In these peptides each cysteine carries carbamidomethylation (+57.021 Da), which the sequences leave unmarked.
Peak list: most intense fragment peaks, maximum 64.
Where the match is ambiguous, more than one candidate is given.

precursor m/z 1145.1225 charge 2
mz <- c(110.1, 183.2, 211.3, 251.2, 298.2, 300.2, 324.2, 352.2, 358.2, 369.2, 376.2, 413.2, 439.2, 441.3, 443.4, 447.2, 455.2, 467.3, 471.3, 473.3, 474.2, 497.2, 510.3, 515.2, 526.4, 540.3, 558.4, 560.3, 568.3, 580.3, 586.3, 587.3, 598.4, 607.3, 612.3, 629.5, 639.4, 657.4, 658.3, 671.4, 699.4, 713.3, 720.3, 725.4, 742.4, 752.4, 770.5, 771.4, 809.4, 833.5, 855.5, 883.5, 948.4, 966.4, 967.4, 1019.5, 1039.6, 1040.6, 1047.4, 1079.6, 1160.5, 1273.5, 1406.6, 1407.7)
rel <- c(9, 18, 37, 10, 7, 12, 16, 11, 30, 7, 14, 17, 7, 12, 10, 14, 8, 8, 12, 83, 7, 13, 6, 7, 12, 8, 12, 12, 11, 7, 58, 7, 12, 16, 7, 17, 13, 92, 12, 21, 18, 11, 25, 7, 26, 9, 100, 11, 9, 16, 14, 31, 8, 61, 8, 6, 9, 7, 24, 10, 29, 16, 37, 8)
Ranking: {"LPLFDLAIPTELPGVDTHILD": "99%"}
Calculated monoisotopic mass: 2288.2304 Da
Precursor mass error: +0.0 ppm
Intensity explained: 51%
Bond coverage: 12 of 20
Peptide ends: one end was not made by the enzyme
Residues whose order the peaks leave open: L1-P2, P9-E11, P13-V15, H18-D21
Fragment assignments: 770.5 b7, 966.4 y9, 586.3 b5, 1406.6 y13, 211.3 b2, 883.5 b8, 742.4 a7, 671.4 a6, 699.4 b6, 183.2 a2, 324.2 b3, 855.5 a8, 497.2 y4, 598.4 y5, 471.3 b4, 558.4 a5, 568.3 b5-H2O, 713.3 y6, 771.4 b7 M+1, 443.4 a4, 1079.6 y10, 752.4 b7-H2O, 110.1 imm H, 540.3 y10^2, 1407.7 y13 M+1, 967.4 y9 M+1, 948.4 y9-H2O, 587.3 b5 M+1, 580.3 y5-H2O

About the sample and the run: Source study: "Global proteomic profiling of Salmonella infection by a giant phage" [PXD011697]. This one is from Salmonella phage SPN3US. The sample: material: cells; medium: M9CA medium with glucose. Proteolytic enzyme: trypsin. Instrument = Orbitrap Fusion Lumos. Fragments were measured at unit resolution, so match them within 0.5 m/z.